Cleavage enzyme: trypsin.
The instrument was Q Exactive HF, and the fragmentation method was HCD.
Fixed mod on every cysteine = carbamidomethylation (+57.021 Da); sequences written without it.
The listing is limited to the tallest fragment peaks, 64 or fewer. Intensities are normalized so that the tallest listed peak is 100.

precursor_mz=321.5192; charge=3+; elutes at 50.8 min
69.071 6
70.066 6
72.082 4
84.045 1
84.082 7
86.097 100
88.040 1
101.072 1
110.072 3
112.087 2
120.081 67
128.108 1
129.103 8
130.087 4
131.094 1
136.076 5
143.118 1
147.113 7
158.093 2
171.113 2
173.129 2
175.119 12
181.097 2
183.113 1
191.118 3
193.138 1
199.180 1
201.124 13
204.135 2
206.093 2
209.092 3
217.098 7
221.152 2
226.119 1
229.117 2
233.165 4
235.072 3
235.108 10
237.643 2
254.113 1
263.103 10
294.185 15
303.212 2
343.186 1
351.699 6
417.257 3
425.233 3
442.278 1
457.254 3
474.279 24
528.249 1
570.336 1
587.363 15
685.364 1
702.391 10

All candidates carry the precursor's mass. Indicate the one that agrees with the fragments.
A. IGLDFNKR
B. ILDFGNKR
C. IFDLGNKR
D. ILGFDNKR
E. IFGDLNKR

IFDLGNKR, option C. The counts of b and y ions that match are 5 for A, 6 for B, 10 for C, 4 for D and 6 for E.

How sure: confident
Peak labels:
175.119 → y1
303.212 → y2
417.257 → y3
474.279 → y4
237.643 → y4^2
587.363 → y5
294.185 → y5^2
702.391 → y6
351.699 → y6^2
425.233 → y7^2
158.093 → y1-NH3
457.254 → y4-NH3
570.336 → y5-NH3
685.364 → y6-NH3
343.186 → y6-NH3^2
233.165 → a2
143.118 → LG-CO internal
171.113 → LG internal
201.124 → DL-CO internal
229.117 → DL internal
235.108 → FD-CO internal
263.103 → FD internal
84.082 → imm K-NH3
86.097 → imm L/I
88.040 → imm D
112.087 → imm R-NH3
120.081 → imm F